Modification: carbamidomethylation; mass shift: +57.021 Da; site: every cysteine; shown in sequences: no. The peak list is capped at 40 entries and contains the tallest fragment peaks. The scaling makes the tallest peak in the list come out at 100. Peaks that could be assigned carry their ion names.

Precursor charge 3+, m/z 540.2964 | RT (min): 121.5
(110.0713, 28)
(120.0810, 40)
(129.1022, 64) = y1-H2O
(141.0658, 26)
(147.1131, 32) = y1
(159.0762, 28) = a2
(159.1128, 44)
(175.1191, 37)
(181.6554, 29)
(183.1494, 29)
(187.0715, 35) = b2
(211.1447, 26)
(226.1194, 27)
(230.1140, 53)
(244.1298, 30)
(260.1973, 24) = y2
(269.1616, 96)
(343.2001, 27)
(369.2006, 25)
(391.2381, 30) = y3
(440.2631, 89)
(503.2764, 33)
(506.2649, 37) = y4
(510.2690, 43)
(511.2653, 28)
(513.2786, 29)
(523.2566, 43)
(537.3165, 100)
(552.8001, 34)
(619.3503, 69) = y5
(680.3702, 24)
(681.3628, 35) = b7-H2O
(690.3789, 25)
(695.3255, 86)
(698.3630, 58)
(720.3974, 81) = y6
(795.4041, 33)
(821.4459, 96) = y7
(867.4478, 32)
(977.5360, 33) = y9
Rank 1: GETQILGVTTLDMIK
P(correct): 99%
Mods: none | Elemental formula: C70H123N17O24S | Precursor mass error: +1.6 ppm | Share of listed intensity explained: 32% | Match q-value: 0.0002 | Source protein: Polyribonucleotide nucleotidyltransferase (pnp, P9WI57) | Location: 377-391 | Observed mass: 1617.867 Da | Residues the ladder does not order: G1-E2, T3-L6, G7-V8
Likely interfering peptide: SVGVPAGAIADAVTSFR (3+, m/z 539.96): 175.1191 is y1, 244.1298 is b3, 343.2001 is b4, 510.2690 is y4, 680.3702 is y6, 795.4041 is y7

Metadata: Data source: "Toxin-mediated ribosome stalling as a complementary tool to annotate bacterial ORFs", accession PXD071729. The sample originates from Mycobacterium tuberculosis H37Rv. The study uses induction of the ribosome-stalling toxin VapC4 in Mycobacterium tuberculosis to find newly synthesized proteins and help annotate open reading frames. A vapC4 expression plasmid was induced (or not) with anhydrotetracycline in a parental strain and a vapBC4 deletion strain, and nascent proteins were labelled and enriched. Proteins were subjected to digestion with trypsin. The mass spectrometer was Orbitrap Eclipse.